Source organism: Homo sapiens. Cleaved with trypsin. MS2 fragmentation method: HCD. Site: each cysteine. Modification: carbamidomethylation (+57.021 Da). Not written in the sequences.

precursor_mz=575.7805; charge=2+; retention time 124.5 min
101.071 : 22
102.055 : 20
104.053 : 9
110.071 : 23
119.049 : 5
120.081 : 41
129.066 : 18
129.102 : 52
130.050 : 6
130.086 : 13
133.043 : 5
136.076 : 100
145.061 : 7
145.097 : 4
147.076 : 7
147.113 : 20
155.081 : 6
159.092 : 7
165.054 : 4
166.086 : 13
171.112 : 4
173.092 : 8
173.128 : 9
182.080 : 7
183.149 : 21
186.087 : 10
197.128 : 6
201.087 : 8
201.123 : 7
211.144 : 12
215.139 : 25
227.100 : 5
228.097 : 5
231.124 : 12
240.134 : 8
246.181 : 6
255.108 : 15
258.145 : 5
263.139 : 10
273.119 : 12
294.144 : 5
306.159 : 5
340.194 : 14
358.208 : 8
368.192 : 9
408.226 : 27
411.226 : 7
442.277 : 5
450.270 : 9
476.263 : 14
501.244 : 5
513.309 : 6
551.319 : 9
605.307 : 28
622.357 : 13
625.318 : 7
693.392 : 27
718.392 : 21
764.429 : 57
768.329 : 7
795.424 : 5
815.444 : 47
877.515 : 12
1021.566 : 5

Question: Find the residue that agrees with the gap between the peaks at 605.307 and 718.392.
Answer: The gap comes to 113.085. The residue that fits is leucine or isoleucine (L/I), residue mass 113.084.

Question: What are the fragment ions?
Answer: y2 (306.159), y4 (476.263), y5 (605.307), y6 (718.392), y7 (815.444), y7++ (408.226), a2 (145.061), internal PLEA (411.226), Imm-E (102.055), Imm-M (104.053), Imm-Y (136.076)

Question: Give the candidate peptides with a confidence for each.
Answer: GDYPLEAVRM
Certainty: secure

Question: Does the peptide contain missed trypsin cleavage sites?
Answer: 1 skipped, after R9.